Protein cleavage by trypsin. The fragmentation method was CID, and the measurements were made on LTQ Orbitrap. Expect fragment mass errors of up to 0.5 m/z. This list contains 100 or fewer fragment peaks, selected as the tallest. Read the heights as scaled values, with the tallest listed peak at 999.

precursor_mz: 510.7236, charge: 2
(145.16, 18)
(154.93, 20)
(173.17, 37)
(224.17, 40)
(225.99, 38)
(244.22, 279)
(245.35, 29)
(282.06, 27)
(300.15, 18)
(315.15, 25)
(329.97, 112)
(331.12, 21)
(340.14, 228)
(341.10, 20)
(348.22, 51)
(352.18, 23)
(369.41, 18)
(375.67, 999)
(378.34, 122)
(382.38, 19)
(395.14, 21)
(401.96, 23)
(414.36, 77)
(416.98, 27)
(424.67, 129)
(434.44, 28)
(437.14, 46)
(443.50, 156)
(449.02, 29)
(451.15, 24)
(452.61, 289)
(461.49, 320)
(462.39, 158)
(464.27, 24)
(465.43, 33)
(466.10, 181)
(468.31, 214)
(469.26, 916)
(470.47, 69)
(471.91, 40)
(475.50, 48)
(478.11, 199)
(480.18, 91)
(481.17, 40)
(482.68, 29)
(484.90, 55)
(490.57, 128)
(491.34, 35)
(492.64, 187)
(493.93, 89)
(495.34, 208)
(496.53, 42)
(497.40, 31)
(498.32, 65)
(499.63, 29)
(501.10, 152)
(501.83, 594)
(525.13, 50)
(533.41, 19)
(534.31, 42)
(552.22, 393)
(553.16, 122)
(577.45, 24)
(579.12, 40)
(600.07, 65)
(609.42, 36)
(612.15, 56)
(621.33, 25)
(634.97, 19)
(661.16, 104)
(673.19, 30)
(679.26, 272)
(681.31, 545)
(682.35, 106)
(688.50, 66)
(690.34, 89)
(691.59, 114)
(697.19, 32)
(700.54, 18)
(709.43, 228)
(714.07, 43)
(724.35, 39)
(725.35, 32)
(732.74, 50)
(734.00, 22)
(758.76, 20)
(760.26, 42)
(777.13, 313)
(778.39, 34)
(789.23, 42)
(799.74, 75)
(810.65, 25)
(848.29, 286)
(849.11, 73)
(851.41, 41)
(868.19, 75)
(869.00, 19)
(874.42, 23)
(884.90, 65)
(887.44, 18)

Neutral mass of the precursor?
Neutral mass = 2 × (m/z − 1.00728) = 1019.433 Da.

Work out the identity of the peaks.
y2 (244.22); y3 (315.15); y5 (469.26); y7 (681.31); y8 (848.29); y8^2 (424.67); b2 (173.17); b3 (340.14); b4 (437.14); b5 (552.22); b8 (777.13); b9 (874.42); y8-H3PO4^2 (375.67); y9-H3PO4 (851.41); b8-H3PO4 (679.26); precursor-H3PO4^2 (461.49); precursor-H2O^2 (501.83); b5 13C (553.16); y7 13C (682.35); y8 13C (849.11)

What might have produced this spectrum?
ATS[+79.9663]PDPGAPK (secure, 99%)

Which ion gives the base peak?
The signal at m/z 375.67 is annotated y8-H3PO4^2: the last 8 residues (SPDPGAPK), charge 2+ after loss of phosphoric acid.

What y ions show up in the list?
y2, y3, y5, y7 and y8.

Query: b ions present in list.
b2, b3, b4, b5, b8 and b9.

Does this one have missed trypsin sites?
Zero.